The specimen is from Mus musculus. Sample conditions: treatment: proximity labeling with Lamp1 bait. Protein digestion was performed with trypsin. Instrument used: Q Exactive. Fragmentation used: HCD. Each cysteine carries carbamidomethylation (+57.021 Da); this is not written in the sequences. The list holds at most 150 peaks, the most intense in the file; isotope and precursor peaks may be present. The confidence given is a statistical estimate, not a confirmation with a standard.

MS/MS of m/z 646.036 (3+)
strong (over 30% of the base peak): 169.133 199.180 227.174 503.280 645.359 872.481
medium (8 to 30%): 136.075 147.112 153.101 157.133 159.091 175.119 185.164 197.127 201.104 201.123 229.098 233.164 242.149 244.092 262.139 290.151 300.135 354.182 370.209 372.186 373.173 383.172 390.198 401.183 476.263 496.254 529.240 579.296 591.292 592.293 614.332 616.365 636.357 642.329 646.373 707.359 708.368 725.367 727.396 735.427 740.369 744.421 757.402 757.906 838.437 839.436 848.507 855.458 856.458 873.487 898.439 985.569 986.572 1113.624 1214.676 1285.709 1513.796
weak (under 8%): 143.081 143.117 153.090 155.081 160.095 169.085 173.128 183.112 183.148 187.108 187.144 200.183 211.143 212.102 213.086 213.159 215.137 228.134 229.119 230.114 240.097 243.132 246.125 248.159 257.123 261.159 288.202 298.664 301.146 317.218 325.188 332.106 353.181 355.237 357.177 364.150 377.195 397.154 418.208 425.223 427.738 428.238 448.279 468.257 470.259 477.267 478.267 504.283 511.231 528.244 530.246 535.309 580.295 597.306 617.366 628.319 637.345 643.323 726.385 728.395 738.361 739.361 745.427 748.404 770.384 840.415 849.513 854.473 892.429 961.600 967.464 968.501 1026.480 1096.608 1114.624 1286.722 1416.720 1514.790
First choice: LIPVPMATQIQQLLQDK, probability 99%
Modified residues: none; Molecular formula: C87H150N22O25S; Calculated monoisotopic mass: 1935.0863 Da; Explained intensity: 58%; Backbone bonds with an ion: 13 of 16; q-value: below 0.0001; Residues whose order the peaks leave open: P3-V4, P5-M6
Peak identities: y1 = 147.11, int. PV-28 = 169.13, int. IP-28 = 183.15, int. PV = 197.13, a2 = 199.18, a2 iso1 = 200.18, int. PM-28 = 201.10, int. IP = 211.14, int. TQ-18 = 212.10, b2 = 227.17, int. PM = 229.10, int. TQ = 230.11, int. QI = 242.15, int. QD = 244.09, int. QQ = 257.12, y2 = 262.14, int. PMA = 300.14, int. LQD = 357.18, int. QIQ = 370.21, y3-18 = 372.19, y3-17 = 373.17, y3 = 390.20, int. PMAT = 401.18, int. PVPM = 425.22, y7-18^2 = 427.74, y7-17^2 = 428.24, int. LLQD = 470.26, int. PVPMA = 496.25, y4 = 503.28, y4 iso1 = 504.28, int. PMATQ = 529.24, int. PMATQ iso1 = 530.25, int. PVPMAT = 597.31, y5 = 616.37, y5 iso1 = 617.37, int. PMATQI = 642.33, y6-17 = 727.40, y6-17 iso1 = 728.40, y6 = 744.42, y6 iso1 = 745.43, y13-18^2 = 748.40, y13^2 = 757.40, y13^2 iso1 = 757.91, y7-18 = 854.47, y15^2 = 855.46, y7 = 872.48, y7 iso1 = 873.49, y8 = 985.57, y8 iso1 = 986.57, y9-17 = 1096.61, y9 = 1113.62, y9 iso1 = 1114.62, y10 = 1214.68, y11 = 1285.71, y11 iso1 = 1286.72, y13 = 1513.80, y13 iso1 = 1514.79
Probable second peptide in the scan: LFSMENWGGATFDVAMR, 3+, precursor 644.63. Ions: y1 = 175.12, b2 = 261.16, y3 = 377.20, y4 = 476.26, y5 = 591.29, y6 = 738.36, y9 = 967.46